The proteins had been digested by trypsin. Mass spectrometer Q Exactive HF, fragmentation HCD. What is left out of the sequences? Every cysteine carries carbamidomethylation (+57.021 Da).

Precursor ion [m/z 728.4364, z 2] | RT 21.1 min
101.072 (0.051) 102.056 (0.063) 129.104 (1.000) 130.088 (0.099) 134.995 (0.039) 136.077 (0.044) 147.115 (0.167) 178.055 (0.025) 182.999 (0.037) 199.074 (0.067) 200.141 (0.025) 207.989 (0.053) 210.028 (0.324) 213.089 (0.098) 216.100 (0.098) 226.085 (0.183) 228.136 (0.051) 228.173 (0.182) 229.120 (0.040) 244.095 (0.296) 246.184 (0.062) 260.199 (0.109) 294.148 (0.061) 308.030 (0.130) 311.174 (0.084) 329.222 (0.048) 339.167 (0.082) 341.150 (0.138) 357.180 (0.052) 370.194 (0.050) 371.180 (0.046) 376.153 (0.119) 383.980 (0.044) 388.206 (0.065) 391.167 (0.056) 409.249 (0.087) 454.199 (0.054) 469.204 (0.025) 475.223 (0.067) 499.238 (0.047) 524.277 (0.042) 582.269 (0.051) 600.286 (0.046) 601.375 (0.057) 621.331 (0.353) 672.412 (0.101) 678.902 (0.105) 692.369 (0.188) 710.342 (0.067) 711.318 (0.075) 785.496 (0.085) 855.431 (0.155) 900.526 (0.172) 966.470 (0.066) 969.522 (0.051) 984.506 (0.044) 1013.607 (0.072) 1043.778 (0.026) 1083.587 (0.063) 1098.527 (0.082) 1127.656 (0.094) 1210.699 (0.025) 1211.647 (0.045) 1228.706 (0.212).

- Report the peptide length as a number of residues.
  Peptide length = 13 residues.

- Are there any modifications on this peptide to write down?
  No, there is none to report.

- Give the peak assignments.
  129.104 [y1-H2O+]; 130.088 [y1-NH3+]; 147.115 [y1+]; 228.173 [b2+]; 260.199 [y2+]; 329.222 [b3+]; 601.375 [y5+]; 672.412 [y6+]; 678.902 [y12++]; 785.496 [y7+]; 900.526 [y8+]; 1013.607 [y9+]; 1083.587 [b10+]; 1127.656 [y10+]; 1210.699 [y11-H2O+]; 1228.706 [y11+]

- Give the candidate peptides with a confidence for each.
  VKTNLDLANNILK (90%)

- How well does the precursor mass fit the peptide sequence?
  Against the calculated m/z of 728.4301, the error is +8.6 ppm.